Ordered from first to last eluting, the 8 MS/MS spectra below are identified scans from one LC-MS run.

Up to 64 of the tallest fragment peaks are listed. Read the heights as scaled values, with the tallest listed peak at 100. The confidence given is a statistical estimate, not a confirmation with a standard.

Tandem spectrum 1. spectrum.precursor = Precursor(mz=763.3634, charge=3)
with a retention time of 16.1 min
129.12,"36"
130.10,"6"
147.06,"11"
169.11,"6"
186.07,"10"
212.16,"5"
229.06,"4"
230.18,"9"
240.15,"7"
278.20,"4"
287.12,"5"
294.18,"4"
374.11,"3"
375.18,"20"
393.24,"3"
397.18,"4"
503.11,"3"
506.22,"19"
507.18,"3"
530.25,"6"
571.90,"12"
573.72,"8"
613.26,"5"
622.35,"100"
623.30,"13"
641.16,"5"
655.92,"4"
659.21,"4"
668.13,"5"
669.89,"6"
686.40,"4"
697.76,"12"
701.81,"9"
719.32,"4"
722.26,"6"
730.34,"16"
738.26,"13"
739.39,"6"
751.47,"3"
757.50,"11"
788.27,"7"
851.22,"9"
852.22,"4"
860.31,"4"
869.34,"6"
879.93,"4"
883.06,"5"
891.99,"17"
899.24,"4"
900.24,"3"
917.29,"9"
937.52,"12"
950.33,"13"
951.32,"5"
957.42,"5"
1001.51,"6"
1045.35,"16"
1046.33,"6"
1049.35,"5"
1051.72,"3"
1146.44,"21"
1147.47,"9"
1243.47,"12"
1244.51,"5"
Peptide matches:
* ANTKDEEEKPPVVETDMPMK (0.99)
Modifications: none
Monoisotopic mass: 2287.0712 Da
Protein: Integrator complex subunit 4 (IntS4, Q9W3E1)
Annotation:
622.35 y11^2
129.12 y1-H2O
1146.44 y10
375.18 y3
506.22 y4
891.99 b16^2
1045.35 b9
950.33 y8
1243.47 y11
937.52 y16^2
571.90 b10^2
147.06 y1
757.50 p-H2O^3
186.07 b2
851.22 y7
917.29 b8
1147.47 y10 iso1
701.81 y18^3
573.72 y10^2
788.27 b7
530.25 b5
1001.51 y17^2
669.89 b12^2
1046.33 b9 iso1
722.26 y6
641.16 b6-H2O
957.42 b17^2
1244.51 y11 iso1
287.12 b3
951.32 y8 iso1
613.26 y11-H2O^2
1049.35 y9
899.24 b8-H2O
659.21 b6
686.40 y12^2
278.20 y2
397.18 b4-H2O
852.22 y7 iso1
719.32 b13^2
879.93 y15^2
507.18 y4 iso1

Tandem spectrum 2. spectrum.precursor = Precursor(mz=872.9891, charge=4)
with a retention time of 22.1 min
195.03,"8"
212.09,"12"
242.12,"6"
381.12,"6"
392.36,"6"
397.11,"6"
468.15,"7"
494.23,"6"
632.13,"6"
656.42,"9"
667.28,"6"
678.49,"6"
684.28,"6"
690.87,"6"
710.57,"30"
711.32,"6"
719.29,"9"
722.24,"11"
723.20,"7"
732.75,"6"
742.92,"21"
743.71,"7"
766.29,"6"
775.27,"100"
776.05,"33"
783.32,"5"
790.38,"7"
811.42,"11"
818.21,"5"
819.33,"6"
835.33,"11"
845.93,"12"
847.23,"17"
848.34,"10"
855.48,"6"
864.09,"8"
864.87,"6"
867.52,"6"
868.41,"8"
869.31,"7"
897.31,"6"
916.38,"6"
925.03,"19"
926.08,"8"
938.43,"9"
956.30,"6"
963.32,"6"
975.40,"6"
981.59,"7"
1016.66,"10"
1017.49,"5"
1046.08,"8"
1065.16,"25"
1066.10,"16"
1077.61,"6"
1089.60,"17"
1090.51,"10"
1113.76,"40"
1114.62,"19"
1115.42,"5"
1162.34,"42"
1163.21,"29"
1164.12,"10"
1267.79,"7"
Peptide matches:
* QLTAAAQVATPNPPPPLVASSNPARPQRPTIVTK (0.90)
Modifications: none
Monoisotopic mass: 3487.9263 Da
Protein: LD31045p (phol, Q9VSZ3)
Annotation:
775.27 y22^3
1162.34 y22^2
1113.76 y21^2
710.57 y20^3
1065.16 y20^2
742.92 y21^3
1016.66 y19^2
656.42 a7
938.43 b10-NH3
468.15 b5-NH3
1267.79 y24^2
397.11 b4-NH3
684.28 b7
667.28 b7-NH3
963.32 b20^2
242.12 b2

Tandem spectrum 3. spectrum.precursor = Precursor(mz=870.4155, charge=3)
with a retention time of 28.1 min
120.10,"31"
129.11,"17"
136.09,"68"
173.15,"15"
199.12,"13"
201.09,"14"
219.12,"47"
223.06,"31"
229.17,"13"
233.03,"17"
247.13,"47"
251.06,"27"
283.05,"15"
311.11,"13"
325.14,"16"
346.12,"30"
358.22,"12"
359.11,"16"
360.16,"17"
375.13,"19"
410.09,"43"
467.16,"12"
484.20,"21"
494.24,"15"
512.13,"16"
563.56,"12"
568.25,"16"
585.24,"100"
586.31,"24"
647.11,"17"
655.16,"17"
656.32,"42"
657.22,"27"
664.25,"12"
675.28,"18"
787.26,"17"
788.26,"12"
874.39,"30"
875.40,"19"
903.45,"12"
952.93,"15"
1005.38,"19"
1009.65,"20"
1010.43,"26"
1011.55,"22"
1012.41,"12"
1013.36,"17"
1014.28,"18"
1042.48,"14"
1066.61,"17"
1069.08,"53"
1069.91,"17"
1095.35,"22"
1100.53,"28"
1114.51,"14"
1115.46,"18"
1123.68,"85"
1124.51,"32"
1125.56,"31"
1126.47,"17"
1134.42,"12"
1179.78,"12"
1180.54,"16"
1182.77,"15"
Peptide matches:
* YSIGGLDLNRGDDVEMSMAPLNNK (0.99)
Modifications: none
Monoisotopic mass: 2608.2261 Da
Annotation:
585.24 y5
1123.68 y21^2
136.09 immonium Y
656.32 y6
223.06 a2
874.39 y8
346.12 b3-H2O
251.06 b2
1010.43 y18^2
586.31 y5 iso1
375.13 y3
875.40 y8 iso1
1005.38 y9
675.28 y12^2
1066.61 y19^2
787.26 y7 or y22^3
233.03 b2-H2O
568.25 y5-NH3 or y10^2
1180.54 y22^2
952.93 y17^2
1134.42 y10

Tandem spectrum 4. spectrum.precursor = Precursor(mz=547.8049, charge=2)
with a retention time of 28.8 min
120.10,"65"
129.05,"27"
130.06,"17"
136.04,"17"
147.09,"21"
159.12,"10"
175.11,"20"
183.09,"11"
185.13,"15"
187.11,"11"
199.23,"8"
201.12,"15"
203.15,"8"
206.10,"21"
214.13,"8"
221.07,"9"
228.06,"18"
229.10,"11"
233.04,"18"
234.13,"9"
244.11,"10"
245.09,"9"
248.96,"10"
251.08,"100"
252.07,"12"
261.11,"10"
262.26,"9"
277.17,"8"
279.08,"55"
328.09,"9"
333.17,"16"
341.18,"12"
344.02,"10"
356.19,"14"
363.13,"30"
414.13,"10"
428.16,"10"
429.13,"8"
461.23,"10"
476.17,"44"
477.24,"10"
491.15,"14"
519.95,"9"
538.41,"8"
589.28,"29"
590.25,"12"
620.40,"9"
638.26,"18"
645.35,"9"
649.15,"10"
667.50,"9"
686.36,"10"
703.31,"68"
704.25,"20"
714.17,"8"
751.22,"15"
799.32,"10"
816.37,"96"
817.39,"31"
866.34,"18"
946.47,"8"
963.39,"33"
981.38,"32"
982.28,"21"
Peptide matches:
* MFLNLLSTR (0.99)
Modifications: none
Monoisotopic mass: 1093.5954 Da
Annotation:
251.08 a2
816.37 y7
703.31 y6
120.10 immonium F
279.08 b2
476.17 y4
963.39 y8
817.39 y7 iso1
363.13 y3
589.28 y5
704.25 y6 iso1
175.11 y1
590.25 y5 iso1
261.11 b2-H2O
477.24 y4 iso1
946.47 y8-NH3

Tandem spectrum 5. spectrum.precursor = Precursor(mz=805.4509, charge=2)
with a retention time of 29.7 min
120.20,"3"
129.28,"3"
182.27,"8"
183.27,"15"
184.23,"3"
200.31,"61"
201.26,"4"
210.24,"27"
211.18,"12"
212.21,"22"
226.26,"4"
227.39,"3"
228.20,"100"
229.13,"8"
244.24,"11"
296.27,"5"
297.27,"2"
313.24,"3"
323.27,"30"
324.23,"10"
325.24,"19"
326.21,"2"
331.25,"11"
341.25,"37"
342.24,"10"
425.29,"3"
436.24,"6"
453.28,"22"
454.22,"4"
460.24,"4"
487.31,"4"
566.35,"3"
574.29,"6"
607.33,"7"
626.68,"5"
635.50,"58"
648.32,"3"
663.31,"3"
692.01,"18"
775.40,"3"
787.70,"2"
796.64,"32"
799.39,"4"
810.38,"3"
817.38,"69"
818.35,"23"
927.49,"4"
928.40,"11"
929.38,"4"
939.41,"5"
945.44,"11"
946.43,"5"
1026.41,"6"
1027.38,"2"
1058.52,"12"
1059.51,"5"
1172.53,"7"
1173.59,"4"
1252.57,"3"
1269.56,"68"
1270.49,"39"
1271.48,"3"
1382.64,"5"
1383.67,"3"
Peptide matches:
* QVIPNLQPLFESPK (0.99)
Modifications: none
Monoisotopic mass: 1608.8875 Da
Protein: Integrator complex subunit 3 (IntS3, Q7PLS8)
Annotation:
228.20 b2
817.38 y7
1269.56 y11
200.31 a2
635.50 y11^2
1270.49 y11 iso1
341.25 b3
796.64 p-H2O^2
323.27 b3-H2O
210.24 b2-H2O
818.35 y7 iso1
692.01 y12^2
1058.52 y9
945.44 y8
244.24 y2
928.40 y8-NH3
331.25 y3
607.33 y5
1172.53 y10
1059.51 y9 iso1
946.43 y8 iso1
1382.64 y12
460.24 y4
929.38 y8-NH3 iso1
927.49 y8-H2O
1173.59 y10 iso1
799.39 y7-H2O
226.26 y2-H2O
648.32 b6-NH3
1383.67 y12 iso1
1252.57 y11-NH3
120.20 immonium F
775.40 b7-H2O

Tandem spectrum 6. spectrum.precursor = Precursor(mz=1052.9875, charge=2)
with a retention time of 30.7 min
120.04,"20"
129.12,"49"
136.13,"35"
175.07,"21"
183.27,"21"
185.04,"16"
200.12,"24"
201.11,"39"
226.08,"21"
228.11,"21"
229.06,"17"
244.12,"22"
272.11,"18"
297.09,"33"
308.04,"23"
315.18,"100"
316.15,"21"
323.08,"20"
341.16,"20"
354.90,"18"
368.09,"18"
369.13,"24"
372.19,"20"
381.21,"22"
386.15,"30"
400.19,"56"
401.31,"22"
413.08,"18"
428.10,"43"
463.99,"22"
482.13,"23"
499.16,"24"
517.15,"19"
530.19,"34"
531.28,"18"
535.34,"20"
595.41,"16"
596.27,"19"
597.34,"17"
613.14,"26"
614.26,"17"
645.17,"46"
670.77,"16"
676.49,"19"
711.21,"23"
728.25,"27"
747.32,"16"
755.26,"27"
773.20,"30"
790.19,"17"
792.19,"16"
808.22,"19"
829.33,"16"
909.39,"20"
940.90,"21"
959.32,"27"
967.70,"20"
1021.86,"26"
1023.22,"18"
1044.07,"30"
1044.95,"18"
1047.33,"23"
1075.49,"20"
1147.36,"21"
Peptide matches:
* LSNLANDVMTSWQDKYGY (0.99)
Modifications: none
Monoisotopic mass: 2103.9572 Da
Protein: ADP-ribosylation factor GTPase activating protein 3, isoform H (ArfGAP3, A8JNX0)
Annotation:
315.18 b3
400.19 a4
645.17 y5
428.10 b4
201.11 b2
136.13 immonium Y
530.19 y4
297.09 b3-H2O
1044.07 p-H2O^2
773.20 y6
755.26 y6-H2O
728.25 b7
959.32 y7
613.14 b6
499.16 b5
711.21 b7-NH3
482.13 b5-NH3
1147.36 y9
596.27 b6-NH3

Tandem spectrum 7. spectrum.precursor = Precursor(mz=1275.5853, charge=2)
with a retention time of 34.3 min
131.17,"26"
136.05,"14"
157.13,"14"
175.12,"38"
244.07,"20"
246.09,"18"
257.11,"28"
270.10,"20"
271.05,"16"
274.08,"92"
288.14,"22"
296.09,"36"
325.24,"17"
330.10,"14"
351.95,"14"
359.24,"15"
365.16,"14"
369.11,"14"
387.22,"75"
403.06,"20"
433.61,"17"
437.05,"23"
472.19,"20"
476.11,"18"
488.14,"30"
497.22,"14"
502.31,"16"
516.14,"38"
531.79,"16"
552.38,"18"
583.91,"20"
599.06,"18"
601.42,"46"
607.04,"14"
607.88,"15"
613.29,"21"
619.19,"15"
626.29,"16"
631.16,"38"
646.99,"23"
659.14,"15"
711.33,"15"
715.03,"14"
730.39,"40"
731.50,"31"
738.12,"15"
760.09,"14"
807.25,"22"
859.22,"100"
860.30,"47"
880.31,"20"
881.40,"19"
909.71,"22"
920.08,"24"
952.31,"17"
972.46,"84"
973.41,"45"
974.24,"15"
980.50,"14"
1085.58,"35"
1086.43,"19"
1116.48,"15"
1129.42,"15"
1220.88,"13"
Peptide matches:
* LC[+57.0215]LEDEC[+57.0215]ASEEEIIEEVDVIR (0.99)
Modifications: carbamidomethylation on C2 and carbamidomethylation on C7
Monoisotopic mass: 2549.1513 Da
Protein: Signal recognition particle subunit SRP72 (Srp72, Q5BHY9)
Annotation:
859.22 y7
274.08 b2
972.46 y8
387.22 y3
860.30 y7 iso1
601.42 y5
973.41 y8 iso1
730.39 y6
631.16 b5
175.12 y1
516.14 b4
1085.58 y9
488.14 a4
288.14 y2
613.29 b5-H2O
270.10 y2-H2O
1086.43 y9 iso1
246.09 a2
502.31 y4
359.24 a3
607.88 y10^2
157.13 y1-H2O
369.11 b3-H2O

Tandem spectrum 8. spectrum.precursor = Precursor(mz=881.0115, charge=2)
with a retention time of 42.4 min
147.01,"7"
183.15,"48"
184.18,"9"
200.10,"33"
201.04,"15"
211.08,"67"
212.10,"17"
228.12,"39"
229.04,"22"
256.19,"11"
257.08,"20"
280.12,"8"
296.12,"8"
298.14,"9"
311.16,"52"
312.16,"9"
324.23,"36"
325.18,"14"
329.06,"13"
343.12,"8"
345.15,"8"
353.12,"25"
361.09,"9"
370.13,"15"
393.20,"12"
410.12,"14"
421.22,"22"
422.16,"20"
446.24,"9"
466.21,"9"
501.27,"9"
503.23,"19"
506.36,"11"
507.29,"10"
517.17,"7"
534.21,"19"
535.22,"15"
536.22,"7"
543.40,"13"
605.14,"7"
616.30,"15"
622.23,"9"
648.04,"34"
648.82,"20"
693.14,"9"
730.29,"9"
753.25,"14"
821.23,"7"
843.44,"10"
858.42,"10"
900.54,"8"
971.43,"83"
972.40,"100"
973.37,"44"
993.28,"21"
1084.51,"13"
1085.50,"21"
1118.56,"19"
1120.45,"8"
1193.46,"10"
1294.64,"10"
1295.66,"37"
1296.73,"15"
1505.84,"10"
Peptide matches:
* NLTVSQFLEILGTVVK (0.99)
Modifications: none
Monoisotopic mass: 1760.0084 Da
Protein: Deterin (Det, Q9VEM2)
Annotation:
971.43 y9
211.08 b2-NH3
311.16 b3-H2O
228.12 b2
200.10 a2
1118.56 y10
503.23 y5
616.30 y6
410.12 b4-H2O
329.06 b3
858.42 y8
446.24 y4
345.15 y3
147.01 y1

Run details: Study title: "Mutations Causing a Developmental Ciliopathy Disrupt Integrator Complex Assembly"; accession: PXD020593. Species listed for the study: Drosophila melanogaster and Homo sapiens. Digest: trypsin. Run on Orbitrap Fusion. The fragment scans are low resolution (about ±0.5 m/z).